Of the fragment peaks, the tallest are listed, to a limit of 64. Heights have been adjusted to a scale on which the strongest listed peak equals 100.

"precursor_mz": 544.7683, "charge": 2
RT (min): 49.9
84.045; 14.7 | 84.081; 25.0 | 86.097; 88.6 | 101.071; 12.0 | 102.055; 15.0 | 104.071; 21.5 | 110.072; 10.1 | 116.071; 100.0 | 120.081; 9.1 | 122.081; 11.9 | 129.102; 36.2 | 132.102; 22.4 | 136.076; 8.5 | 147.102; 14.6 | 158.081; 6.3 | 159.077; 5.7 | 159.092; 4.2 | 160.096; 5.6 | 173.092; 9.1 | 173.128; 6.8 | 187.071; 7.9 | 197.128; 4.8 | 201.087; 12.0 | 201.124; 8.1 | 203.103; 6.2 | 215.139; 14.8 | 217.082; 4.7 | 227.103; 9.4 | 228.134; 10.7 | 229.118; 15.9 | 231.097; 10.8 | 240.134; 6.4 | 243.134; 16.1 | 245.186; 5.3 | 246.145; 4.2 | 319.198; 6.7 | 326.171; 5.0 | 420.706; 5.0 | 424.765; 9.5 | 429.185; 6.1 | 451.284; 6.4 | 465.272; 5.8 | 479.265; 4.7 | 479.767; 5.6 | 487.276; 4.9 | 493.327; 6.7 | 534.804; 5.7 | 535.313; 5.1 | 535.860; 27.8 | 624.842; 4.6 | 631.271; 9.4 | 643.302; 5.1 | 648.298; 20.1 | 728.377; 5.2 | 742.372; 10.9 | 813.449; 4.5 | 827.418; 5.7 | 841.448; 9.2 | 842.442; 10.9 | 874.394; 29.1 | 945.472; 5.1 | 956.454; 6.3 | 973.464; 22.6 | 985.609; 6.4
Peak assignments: y1 +P at 116.071, y2 +V at 215.139, b5 at 648.298, b7 +PE at 874.394, b8 +V at 973.464, y2-H2O at 197.128, y3-H2O at 326.171, b2-H2O at 240.134, b5-NH3 at 631.271, b7-NH3^2 at 429.185, a8 at 945.472, imm E-H2O at 84.045, imm K-NH3 at 84.081, imm E at 102.055, imm F at 120.081
Top candidate: KEFENPEVP
Probability: 0.90
Modified residues: none | Calculated mass: 1087.5186 Da | Precursor error: +3.2 ppm | Backbone bonds with an ion: 3 of 8 | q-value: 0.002 | Source protein: Double-strand-break repair protein rad21 homolog (RAD21, O60216) | Protein positions: 418-426 | Organism: Homo sapiens | Residues whose order the peaks leave open: K1-N5, P6-E7

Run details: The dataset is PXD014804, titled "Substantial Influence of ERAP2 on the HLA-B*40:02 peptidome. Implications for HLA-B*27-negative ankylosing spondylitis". The sample is from Homo sapiens. Sample conditions: strain: HMy2.C1R transfected with HLA-B*40:02; material: B lymphoblastoid cells; extract: HLA class I-bound peptides (W6/32 immunoaffinity, acid elution). Digestion enzyme: none used. Recorded with HCD fragmentation (instrument: Q Exactive).